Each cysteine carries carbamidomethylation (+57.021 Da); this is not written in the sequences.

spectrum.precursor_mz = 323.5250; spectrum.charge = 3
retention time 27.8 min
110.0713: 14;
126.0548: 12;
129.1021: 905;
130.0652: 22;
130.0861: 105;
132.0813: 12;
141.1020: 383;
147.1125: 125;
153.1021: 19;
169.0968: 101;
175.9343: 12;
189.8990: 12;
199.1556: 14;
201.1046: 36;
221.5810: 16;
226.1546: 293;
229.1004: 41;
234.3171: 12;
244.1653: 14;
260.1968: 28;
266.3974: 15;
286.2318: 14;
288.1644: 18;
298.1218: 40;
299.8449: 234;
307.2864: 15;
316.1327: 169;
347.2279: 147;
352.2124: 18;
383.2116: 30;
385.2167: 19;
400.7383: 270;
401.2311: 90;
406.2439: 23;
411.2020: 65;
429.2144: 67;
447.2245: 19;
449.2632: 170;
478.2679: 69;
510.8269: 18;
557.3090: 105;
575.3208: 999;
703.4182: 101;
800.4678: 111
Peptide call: APPKPMSLK 99%
Modified residues: none
Precursor mass error: +0.7 ppm
Bonds covered: 8 of 8
Order not shown by the fragments: none
Fragment assignments: y5 at 575.3208 | y1-H2O at 129.1021 | a2 at 141.1020 | int. PK at 226.1546 | y7 2+ at 400.7383 | y8 3+ at 299.8449 | y8 2+ at 449.2632 | int. PMS at 316.1327 | y3 at 347.2279 | y1 at 147.1125 | y7 at 800.4678 | y1-NH3 at 130.0861 | y5-H2O at 557.3090 | b2 at 169.0968 | y6 at 703.4182 | y4 at 478.2679 | int. PMSL at 429.2144 | int. PM at 229.1004 | int. PMS-H2O at 298.1218 | int. PM-CO at 201.1046 | y2 at 260.1968 | y5 2+ at 288.1644 | y6 2+ at 352.2124

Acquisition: This one is from Homo sapiens. Fragmented by HCD.